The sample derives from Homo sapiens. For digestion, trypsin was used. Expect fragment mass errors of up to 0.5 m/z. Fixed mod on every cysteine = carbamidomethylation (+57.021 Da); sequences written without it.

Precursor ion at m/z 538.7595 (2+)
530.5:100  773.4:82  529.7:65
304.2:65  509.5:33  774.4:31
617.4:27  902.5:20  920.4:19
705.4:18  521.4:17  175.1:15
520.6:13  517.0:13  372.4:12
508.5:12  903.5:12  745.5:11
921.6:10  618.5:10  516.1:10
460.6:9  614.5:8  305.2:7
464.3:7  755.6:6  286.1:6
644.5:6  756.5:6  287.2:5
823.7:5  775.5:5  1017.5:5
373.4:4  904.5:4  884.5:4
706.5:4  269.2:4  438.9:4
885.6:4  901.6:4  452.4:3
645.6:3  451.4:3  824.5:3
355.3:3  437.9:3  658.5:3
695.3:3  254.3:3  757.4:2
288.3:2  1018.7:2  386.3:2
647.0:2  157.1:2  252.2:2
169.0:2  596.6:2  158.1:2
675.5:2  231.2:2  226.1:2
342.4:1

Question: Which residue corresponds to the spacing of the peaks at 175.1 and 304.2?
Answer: Measured gap 129.1 versus residue mass 129.0: a match to glutamate (E).

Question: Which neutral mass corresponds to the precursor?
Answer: 1075.504 Da, obtained as 2 × (m/z − 1.00728).

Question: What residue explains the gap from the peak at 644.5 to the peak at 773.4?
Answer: With a residue mass of 129.0, glutamate (E) matches the gap of 128.9.

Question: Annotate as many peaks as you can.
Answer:
ion	m/z
y1-H2O	157.1
y1	175.1
b2	254.3
y2-H2O	286.1
y2	304.2
b3	355.3
y7^2+	460.6
precursor-H2O^2+	529.7
b5	644.5
b5 iso1	645.6
y5-NH3	705.4
y5-NH3 iso1	706.5
a6	745.5
b6	773.4
b6 iso1	774.4
b7-H2O	884.5
b7	902.5
b7 iso1	903.5
y7	920.4
y7 iso1	921.6

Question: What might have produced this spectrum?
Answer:
* RPTW[+31.9898]AEER (strong)